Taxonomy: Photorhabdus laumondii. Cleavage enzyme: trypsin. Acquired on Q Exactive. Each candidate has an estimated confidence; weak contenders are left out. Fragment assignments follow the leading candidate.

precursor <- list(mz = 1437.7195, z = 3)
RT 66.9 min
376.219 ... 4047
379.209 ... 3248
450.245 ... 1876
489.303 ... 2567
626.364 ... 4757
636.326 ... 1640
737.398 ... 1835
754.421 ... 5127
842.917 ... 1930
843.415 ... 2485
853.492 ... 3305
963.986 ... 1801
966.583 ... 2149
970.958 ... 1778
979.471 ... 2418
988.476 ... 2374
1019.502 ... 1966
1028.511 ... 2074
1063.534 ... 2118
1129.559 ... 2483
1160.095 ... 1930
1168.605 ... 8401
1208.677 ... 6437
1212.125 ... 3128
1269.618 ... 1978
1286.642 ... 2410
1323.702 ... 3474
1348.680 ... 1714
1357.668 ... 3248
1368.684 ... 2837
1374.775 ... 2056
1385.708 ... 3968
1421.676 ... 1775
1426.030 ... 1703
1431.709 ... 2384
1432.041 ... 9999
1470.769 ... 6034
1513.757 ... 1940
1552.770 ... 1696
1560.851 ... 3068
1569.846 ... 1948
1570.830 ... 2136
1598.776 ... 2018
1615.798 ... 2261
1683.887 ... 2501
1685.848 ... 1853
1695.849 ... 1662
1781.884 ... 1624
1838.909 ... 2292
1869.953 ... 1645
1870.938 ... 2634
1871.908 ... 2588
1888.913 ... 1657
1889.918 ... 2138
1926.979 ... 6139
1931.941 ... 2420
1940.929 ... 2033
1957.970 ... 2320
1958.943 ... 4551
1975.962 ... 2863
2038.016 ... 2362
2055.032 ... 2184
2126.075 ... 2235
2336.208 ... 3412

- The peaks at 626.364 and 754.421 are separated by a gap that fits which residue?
  The step is 128.057; glutamine (Q) has residue mass 128.059 and matches it.

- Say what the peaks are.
  376.219 = y3, 489.303 = y4, 626.364 = y5, 754.421 = y6, 853.492 = y7, 966.583 = y8, 1208.677 = y10, 1323.702 = y11, 1470.769 = y12, 1569.846 = y13, 1683.887 = y14, 1869.953 = y16, 1926.979 = y17, 963.986 = y17 2+, 2055.032 = y18, 2126.075 = y19, 1063.534 = y19 2+, 2336.208 = y21, 1168.605 = y21 2+, 1212.125 = y22 2+, 1348.680 = y24 2+, 379.209 = b3, 450.245 = b4, 636.326 = b5, 1286.642 = b11, 1385.708 = b12, 1615.798 = b14, 1888.913 = b16, 1975.962 = b17, 988.476 = b17 2+, 737.398 = y6-NH3, 2038.016 = y18-NH3, 1019.502 = y18-NH3 2+, 1160.095 = y21-NH3 2+, 1269.618 = b11-NH3, 1368.684 = b12-NH3, 1598.776 = b14-NH3, 842.917 = b15-H2O 2+, 843.415 = b15-NH3 2+, 1871.908 = b16-NH3, 979.471 = b17-H2O 2+, 1431.709 = precursor-H2O 3+, 1432.041 = precursor-NH3 3+, 1570.830 = y13 isotope, 1870.938 = y16 isotope, 1889.918 = b16 isotope

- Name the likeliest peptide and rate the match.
  #1 QLHAWNATHNIVTESWSPLAQGGENVFDNQLVQHLTQK, 0.99

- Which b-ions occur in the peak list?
  b3, b4, b5, b11, b12, b14, b16 and b17.

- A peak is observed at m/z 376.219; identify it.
  m/z 376.219 = y3; the last 3 residues (TQK), charge 1+.

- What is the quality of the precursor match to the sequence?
  Expected m/z 1437.7158; deviation +2.5 ppm.